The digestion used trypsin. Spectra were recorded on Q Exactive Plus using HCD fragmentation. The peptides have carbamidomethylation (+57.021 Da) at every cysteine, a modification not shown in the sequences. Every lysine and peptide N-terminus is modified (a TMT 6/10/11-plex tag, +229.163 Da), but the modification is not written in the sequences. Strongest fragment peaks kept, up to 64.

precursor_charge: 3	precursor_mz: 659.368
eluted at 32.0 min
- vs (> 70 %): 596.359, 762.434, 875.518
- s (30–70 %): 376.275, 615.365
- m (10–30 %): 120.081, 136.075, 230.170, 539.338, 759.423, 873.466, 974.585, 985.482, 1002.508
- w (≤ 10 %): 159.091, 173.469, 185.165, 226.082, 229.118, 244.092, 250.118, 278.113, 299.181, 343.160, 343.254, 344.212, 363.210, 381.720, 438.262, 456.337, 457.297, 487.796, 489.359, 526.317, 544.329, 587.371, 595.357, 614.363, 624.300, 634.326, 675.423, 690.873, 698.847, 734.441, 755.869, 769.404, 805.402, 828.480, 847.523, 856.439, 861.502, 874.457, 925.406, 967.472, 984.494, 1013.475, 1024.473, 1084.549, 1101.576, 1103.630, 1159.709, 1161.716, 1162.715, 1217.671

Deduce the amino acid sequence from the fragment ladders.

The precursor has m/z 659.368 and charge 3+, which gives a neutral mass of 1975.082 Da.

y ladder, read from the C-terminal end, beginning with water plus a proton (19.018):
y1 376.275: +357.257 = K(+229.16)
y2 539.338: +163.063 = Y
y3 596.359: +57.021 = G
y4 759.423: +163.064 = Y
y5 873.466: +114.043 = N
y6 1002.508: +129.042 = E
y7 1101.576: +99.068 = V
How far from the last y ion to MH+? 874.51 = a stretch that the mass alone does not identify

Here is the b series, read from the N-terminus and starting from a proton (1.007):
b1 344.212: +343.205 = N with the terminal +229.16
b2 457.297: +113.085 = L/I
b3 544.329: +87.032 = S
b4 615.365: +71.036 = A
b5 762.434: +147.069 = F
b6 875.518: +113.084 = L/I
b7 974.585: +99.067 = V
b8 1103.630: +129.045 = E
b9 1217.671: +114.041 = N

The peptide matched here is NLSAFLVENYGYK; its mass is calculated as 1975.082 Da. The ladders do not distinguish L from I.

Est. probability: 0.99
Peak assignments: imm(F) 120.081; imm(Y) 136.075; internal EN-H2O 226.082; internal VE 229.118; cleaved tag 230.170; internal EN 244.092; internal NY-CO 250.118; internal NY 278.113; internal VEN 343.160; b1 344.212; y1 376.275; b2 457.297; b3-H2O 526.317; y2 539.338; b3 544.329; a4 587.371; y3 596.359; b4 615.365; a5 734.441; y4 759.423; b5 762.434; a6 847.523; y5-NH3 856.439; y5 873.466; b6 875.518; b7 974.585; y6-H2O 984.494; y6-NH3 985.482; y6 1002.508; y7-NH3 1084.549; y7 1101.576; b8 1103.630; b9 1217.671